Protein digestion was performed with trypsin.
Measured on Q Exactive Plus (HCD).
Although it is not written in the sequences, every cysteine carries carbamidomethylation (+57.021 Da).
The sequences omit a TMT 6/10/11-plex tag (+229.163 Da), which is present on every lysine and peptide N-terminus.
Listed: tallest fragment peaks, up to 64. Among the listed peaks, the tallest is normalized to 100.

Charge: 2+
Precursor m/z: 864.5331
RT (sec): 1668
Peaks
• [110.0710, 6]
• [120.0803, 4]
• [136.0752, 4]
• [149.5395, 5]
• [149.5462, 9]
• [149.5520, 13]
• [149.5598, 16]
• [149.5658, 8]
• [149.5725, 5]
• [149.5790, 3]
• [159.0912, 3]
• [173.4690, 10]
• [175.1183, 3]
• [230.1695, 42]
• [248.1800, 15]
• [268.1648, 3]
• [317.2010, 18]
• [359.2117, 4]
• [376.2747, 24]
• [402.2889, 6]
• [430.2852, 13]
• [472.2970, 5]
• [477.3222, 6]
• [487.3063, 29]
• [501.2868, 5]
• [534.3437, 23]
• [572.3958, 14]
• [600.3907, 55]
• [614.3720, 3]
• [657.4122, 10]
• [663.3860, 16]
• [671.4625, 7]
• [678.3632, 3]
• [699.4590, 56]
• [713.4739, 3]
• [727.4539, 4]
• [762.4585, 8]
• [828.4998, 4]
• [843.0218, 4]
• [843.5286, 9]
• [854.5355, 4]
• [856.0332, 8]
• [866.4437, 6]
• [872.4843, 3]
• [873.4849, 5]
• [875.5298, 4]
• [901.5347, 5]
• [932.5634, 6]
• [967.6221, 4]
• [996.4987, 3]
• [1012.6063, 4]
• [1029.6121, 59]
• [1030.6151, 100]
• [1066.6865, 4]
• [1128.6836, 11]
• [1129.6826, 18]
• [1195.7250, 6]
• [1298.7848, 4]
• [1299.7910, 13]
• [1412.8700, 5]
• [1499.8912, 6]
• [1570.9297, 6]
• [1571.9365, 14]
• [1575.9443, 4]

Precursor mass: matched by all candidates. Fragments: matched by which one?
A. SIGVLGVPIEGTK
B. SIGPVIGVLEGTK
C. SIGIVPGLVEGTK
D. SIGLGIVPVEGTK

Best fit: C

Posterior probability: 0.99
Fragment annotation:
376.2747 → y(1)
477.3222 → y(2)
534.3437 → y(3)
663.3860 → y(4)
762.4585 → y(5)
875.5298 → y(6)
932.5634 → y(7)
1029.6121 → y(8)
1128.6836 → y(9)
1298.7848 → y(11)
317.2010 → b(1)
430.2852 → b(2)
487.3063 → b(3)
600.3907 → b(4)
699.4590 → b(5)
402.2889 → a(2)
572.3958 → a(4)
671.4625 → a(5)
268.1648 → internal PGL
230.1695 → cleaved tag